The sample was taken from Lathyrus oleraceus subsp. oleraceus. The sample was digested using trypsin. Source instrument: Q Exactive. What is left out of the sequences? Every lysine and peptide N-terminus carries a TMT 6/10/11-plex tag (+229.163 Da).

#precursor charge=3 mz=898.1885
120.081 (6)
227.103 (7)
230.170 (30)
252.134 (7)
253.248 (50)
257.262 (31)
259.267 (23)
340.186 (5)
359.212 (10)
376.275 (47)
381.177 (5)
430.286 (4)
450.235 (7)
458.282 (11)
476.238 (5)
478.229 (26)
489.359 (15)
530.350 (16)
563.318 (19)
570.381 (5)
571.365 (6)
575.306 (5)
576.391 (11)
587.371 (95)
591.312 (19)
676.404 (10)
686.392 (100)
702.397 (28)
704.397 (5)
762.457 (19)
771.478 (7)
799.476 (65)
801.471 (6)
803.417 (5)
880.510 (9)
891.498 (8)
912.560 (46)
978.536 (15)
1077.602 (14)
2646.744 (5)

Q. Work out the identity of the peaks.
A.
ion	m/z
y1	376.275
y2	489.359
y3	576.391
y5	762.457
y6	891.498
y7	978.536
y8	1077.602
b1	359.212
b2	458.282
b3	571.365
b4	686.392
b5	799.476
b6	912.560
a2	430.286
a5	771.478
internal-PE	227.103
internal-PPG	252.134
internal-PEL	340.186
internal-PGPE	381.177
internal-PPGPE	478.229
internal-PPGPEL	591.312
intact tag	230.170

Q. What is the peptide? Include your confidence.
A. EVIDIIPPGPELLVSEGESIK
ID confidence: very strong

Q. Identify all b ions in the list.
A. b1, b2, b3, b4, b5 and b6.

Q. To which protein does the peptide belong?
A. Cytochrome f (petA, P00155, Pisum sativum), residues 237 to 257; the same sequence is also encoded elsewhere (other genes: 3).

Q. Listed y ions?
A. y1, y2, y3, y5, y6, y7 and y8.